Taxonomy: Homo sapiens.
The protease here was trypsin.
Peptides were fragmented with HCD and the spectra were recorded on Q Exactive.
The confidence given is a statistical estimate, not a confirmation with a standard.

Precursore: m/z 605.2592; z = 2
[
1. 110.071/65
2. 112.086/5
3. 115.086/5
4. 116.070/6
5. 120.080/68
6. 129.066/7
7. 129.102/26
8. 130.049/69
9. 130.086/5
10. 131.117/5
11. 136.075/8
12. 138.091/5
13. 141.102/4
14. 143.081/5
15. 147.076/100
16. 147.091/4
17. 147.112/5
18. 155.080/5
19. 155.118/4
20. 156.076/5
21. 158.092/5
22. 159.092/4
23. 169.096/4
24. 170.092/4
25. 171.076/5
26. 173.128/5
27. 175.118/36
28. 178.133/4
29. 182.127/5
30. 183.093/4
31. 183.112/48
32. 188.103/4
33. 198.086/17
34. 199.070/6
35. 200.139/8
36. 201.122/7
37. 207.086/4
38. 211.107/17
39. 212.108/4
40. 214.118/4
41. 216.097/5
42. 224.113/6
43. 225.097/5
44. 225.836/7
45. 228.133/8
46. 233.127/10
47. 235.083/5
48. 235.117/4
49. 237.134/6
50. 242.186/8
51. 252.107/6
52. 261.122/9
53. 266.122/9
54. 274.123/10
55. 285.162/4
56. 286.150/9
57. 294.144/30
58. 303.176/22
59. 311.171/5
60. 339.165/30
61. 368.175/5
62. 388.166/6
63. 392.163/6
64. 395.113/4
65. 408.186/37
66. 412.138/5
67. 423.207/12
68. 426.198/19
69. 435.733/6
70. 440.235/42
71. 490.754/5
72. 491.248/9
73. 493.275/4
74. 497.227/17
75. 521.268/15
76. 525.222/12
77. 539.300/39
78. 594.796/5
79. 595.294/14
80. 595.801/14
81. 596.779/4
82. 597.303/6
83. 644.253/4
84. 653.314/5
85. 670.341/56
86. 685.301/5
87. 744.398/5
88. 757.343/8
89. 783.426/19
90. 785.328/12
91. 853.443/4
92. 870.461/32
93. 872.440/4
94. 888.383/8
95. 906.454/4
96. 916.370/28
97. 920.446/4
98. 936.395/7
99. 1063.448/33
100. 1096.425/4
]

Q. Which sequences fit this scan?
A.
- IC[+57.0215]NHPYMFQ 0.99

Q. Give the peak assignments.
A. 147.076 = y(1), 130.049 = y(1)-NH3, 120.080 = immonium F, 110.071 = immonium H, 1063.448 = b(8), 294.144 = y(2), 916.370 = b(7), 497.227 = a(4), 525.222 = b(4), 785.328 = b(6), 274.123 = b(2), 136.075 = immonium Y, 757.343 = a(6), 888.383 = a(7), 129.066 = y(1)-H2O, 936.395 = y(7), 388.166 = b(3), 392.163 = PYM internal, 685.301 = y(5), 412.138 = C[+57.0215]NH internal, 1096.425 = y(8)

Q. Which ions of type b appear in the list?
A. b2, b3, b4, b6, b7 and b8.